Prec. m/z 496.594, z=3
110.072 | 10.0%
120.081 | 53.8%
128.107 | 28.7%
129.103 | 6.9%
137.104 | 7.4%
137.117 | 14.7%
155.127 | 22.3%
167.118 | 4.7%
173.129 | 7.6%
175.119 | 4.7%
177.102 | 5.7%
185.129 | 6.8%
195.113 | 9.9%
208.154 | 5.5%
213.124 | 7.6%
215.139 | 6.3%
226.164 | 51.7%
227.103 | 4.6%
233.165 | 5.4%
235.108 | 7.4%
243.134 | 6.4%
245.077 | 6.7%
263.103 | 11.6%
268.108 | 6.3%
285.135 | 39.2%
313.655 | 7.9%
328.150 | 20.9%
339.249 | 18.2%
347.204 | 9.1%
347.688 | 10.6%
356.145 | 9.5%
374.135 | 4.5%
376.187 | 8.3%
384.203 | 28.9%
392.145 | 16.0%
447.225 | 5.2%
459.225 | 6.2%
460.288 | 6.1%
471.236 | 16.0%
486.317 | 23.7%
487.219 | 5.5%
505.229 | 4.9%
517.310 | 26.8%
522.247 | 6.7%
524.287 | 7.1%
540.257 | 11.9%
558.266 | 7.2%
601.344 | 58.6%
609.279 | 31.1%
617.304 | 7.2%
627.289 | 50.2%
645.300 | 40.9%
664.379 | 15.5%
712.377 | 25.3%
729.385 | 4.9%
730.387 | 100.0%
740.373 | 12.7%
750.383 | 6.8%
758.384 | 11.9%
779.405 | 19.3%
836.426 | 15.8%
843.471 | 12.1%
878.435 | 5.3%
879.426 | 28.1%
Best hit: FHVSSSLEDFIAK(+8)
Confidence in the match: 0.99
Calculated monoisotopic mass: 1486.7547 Da | Intensity explained: 67% | Bond coverage: 11 of 12 | Residues the ladder does not order: F1-H2
Explained peaks: 730.39 (y6) | 601.34 (y5) | 120.08 (imm. F) | 226.16 (y2) | 627.29 (b6-18) | 645.30 (b6) | 285.14 (b2) | 384.20 (b3) | 712.38 (y6-18) | 486.32 (y4) | 155.13 (y1) | 339.25 (y3) | 471.24 (b4) | 392.15 (int(EDF)) | 137.12 (y1-18) | 740.37 (b7-18) | 843.47 (y7) | 540.26 (b5-18) | 758.38 (b7) | 263.10 (int(DF)) | 110.07 (imm. H) | 376.19 (int(DFI)) | 235.11 (int(DF-28)) | 617.30 (a6) | 558.27 (b5) | 185.13 (int(IA)) | 245.08 (int(ED)) | 243.13 (int(LE)) | 215.14 (int(LE-28)) | 208.15 (y2-18) | 447.23 (int(DFIA)) | 505.23 (int(LEDF)) | 374.14 (int(EDF-18))

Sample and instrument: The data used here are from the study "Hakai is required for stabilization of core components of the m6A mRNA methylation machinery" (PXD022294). The sample originates from Drosophila melanogaster. Protease for the digest: trypsin. Run on Q Exactive Plus, fragmented with HCD.